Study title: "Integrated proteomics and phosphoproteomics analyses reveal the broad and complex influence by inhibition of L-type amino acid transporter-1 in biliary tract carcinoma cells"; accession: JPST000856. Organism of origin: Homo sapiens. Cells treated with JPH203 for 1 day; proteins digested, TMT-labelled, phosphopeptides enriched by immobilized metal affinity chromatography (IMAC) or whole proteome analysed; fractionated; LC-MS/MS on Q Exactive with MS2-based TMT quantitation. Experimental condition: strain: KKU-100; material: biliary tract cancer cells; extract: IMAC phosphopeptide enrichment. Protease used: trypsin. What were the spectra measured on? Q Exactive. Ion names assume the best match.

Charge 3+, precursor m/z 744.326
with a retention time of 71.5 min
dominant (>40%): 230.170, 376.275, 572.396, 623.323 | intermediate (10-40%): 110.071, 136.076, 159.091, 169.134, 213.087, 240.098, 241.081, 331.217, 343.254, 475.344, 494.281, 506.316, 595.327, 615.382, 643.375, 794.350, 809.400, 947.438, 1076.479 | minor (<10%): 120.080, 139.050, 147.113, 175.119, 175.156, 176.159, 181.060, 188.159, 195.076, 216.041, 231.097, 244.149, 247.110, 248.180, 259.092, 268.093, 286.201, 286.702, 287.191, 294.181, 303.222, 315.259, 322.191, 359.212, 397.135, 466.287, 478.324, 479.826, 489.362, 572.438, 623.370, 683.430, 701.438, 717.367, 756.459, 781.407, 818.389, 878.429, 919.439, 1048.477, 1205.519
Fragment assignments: {"y1": 376.28, "y3": 572.40, "b3": 623.32, "cleaved tag": 230.17, "y2": 475.34, "Imm-Y": 136.08, "a3": 595.33, "b1": 331.22, "int. EE-H2O": 241.08, "b2": 494.28, "b4": 809.40, "Imm-W": 159.09, "int. EE": 259.09, "a2": 466.29, "y4-H2O": 683.43, "y3++": 286.70, "a4": 781.41, "y4": 701.44, "b5-H3PO4": 878.43, "a1": 303.22, "int. EE-CO": 231.10}
Call: (+229.16)-TYEWS(+79.97)S(+79.97)EEEEPVK(+229.16) - firm, 99%
Modified residues: a TMT 6/10/11-plex tag on the N-terminus, phosphorylation on S5, phosphorylation on S6 and a TMT 6/10/11-plex tag on K13; Theoretical neutral mass: 2229.9526 Da; Matched intensity: 60%; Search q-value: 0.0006; Taxon: Homo sapiens; Observed mass: 2229.956 Da; Residues whose order the peaks leave open: S5-E9